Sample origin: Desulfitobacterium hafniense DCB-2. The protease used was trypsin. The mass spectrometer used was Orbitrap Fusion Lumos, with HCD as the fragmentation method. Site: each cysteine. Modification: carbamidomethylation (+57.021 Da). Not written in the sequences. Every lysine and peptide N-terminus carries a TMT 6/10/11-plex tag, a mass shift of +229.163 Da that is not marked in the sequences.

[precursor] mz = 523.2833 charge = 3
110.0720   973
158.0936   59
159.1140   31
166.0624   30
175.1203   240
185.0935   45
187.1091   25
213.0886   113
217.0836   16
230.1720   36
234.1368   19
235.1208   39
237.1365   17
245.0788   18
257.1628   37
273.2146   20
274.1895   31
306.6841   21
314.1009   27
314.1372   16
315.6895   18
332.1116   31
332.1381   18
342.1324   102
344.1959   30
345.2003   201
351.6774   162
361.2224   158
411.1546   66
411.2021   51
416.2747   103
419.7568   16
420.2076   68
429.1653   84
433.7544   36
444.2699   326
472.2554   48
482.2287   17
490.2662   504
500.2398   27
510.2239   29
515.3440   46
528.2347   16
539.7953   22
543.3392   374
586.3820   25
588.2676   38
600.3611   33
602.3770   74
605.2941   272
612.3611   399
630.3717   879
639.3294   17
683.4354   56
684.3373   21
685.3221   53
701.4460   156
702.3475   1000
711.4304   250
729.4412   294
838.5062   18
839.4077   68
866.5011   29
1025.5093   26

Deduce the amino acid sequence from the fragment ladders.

For precursor m/z 523.2833 and charge 3+: neutral mass 1566.828 Da.

Reading the y ions from the C-terminus, with water plus a proton (19.018) as the start:
y1 175.1203: +156.1025 = R
y2 274.1895: +99.0692 = V
y3 361.2224: +87.0329 = S
y4 490.2662: +129.0438 = E
y5 605.2941: +115.0279 = D
y6 702.3475: +97.0534 = P
y7 839.4077: +137.0602 = H
y9 1025.5093: +186.1016 = a gap, perhaps S + V
What remains between the final y ion and the whole peptide (MH+)? 542.33 = a gap (residues unknown)

b fragments, read from the N-terminus, starting with one proton (1.007):
b1 345.2003: +344.1930 = D with the terminal +229.16
b2 444.2699: +99.0696 = V
b3 543.3392: +99.0693 = V
b4 630.3717: +87.0325 = S
b5 729.4412: +99.0695 = V
b6 866.5011: +137.0599 = H

The matching peptide is DVVSVHPDESVR; 1566.820 Da is its calculated mass.

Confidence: confident, 99%
Assigned peaks: imm(H) 110.07, y1-NH3 158.09, VS-CO internal 159.11, y1 175.12, PD-CO internal 185.09, VS internal 187.11, PD internal 213.09, ES internal 217.08, whole tag 230.17, HP internal 235.12, VH internal 237.14, DE internal 245.08, y2-NH3 257.16, y2 274.19, DES-H2O internal 314.10, DES internal 332.11, PDE internal 342.13, y3-NH3 344.20, b1 345.20, y6++ 351.68, y3 361.22, y7-H2O++ 411.20, a2 416.27, y7++ 420.21, PDES internal 429.17, b6++ 433.75, b2 444.27, y4-H2O 472.26, y4 490.27, a3 515.34, PDESV internal 528.23, b8++ 539.80, b3 543.34, y5-NH3 588.27, a4 602.38, y5 605.29, b4-H2O 612.36, b4 630.37, y6-H2O 684.34, y6-NH3 685.32, a5 701.45, y6 702.35, b5-H2O 711.43, b5 729.44, a6 838.51, y7 839.41, b6 866.50, y9 1025.51